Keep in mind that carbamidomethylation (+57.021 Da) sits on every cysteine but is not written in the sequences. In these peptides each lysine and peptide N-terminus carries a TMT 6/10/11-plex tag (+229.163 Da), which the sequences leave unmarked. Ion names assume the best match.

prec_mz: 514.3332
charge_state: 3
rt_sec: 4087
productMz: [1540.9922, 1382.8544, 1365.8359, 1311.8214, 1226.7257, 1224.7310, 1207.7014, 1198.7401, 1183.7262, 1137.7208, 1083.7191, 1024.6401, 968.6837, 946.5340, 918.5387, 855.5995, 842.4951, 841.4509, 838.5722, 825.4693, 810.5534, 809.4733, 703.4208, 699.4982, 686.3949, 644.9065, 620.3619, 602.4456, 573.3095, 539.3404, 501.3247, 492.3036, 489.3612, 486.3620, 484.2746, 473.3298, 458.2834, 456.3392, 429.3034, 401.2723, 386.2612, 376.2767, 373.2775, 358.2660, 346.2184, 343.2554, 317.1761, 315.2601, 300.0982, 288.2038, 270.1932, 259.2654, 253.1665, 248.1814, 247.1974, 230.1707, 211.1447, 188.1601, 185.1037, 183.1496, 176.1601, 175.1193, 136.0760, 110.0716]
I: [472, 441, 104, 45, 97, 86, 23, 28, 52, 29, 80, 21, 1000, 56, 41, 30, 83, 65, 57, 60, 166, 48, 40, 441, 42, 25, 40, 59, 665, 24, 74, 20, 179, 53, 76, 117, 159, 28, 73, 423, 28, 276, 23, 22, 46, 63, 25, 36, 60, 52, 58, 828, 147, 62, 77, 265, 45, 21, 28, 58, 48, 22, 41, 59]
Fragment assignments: 376.28 -> y1, 489.36 -> y2, 602.45 -> y3, 699.50 -> y4, 855.60 -> y5, 968.68 -> y6, 1083.72 -> y7, 1198.74 -> y8, 343.26 -> b1, 458.28 -> b2, 573.31 -> b3, 686.39 -> b4, 842.50 -> b5, 358.27 -> y1-H2O, 838.57 -> y5-NH3, 825.47 -> b5-NH3, 315.26 -> a1, 1540.99 -> prec, 183.15 -> int(PL-CO), 211.14 -> int(PL), 270.19 -> int(IR), 230.17 -> whole tag
First choice: LDDIRPLIK
Match probability: 99%
PTMs: only the fixed ones; Formula: C65[13C]8H127N15[15N]2O18; Explained intensity: 52%; Source protein: Uncharacterized oxidoreductase YuxG (yuxG, P40747); Position in protein: 81-89; Taxon: Bacillus subtilis; Residues the ladder does not order: none

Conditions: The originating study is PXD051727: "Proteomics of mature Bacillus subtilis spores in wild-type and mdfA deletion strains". Derived from Bacillus subtilis PY79. Conditions of this sample: strain: PY79; material: mature spores; extract: high pH reversed-phase peptide fraction; fraction: 6. Enzymatic digestion was performed using trypsin. The data come from Orbitrap Fusion.